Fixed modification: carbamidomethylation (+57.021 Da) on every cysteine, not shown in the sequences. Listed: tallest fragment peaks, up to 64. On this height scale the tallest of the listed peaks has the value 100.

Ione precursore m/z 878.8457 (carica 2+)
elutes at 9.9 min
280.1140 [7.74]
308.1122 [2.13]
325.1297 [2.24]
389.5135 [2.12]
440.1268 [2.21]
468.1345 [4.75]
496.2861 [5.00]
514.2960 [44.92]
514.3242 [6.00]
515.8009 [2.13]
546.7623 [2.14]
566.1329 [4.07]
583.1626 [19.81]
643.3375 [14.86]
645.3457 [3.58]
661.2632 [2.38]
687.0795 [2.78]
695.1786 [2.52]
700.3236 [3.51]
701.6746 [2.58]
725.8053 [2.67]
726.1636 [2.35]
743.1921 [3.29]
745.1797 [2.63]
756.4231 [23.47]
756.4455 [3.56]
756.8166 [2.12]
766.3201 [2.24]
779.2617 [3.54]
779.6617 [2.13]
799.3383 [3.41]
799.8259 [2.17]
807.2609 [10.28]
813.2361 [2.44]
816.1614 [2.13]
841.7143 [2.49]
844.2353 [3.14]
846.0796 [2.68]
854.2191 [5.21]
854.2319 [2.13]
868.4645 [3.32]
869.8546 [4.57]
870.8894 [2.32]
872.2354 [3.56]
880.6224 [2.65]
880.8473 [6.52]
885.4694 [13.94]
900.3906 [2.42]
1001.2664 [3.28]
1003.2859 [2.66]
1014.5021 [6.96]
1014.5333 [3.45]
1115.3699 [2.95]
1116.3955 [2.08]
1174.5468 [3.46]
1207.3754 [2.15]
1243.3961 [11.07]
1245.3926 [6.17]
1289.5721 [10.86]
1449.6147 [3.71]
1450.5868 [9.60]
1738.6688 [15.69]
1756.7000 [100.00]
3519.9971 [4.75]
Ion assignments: a2 280.1140, b2 308.1122, b3 468.1345, y4-H2O 496.2861, y4 514.2960, b4 583.1626, y5 643.3375, b5 743.1921, y6 756.4231, a6 844.2353, b6-H2O 854.2319, precursor-H2O 2+ 869.8546, b6 872.2354, y7 885.4694, b7 1001.2664, y8 1014.5021, y9 1174.5468, b9 1243.3961, y10 1289.5721, y11 1449.6147, precursor 1756.7000
Peptide: CFCDCEELEPEIR (99%)
PTMs: only the fixed ones; Calculated mass: 1755.6902 Da; Precursor mass error: -7.6 ppm; Intensity explained: 65%; Bond coverage: 8 of 12; Taxon: Mus musculus; Measured neutral mass: 1755.677 Da; Order taken from the database: C1-F2, P10-R13

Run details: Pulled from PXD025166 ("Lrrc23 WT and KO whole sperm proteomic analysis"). The biological source of the sample is Mus musculus. The proteins had been digested by trypsin. MS/MS acquired on timsTOF Pro.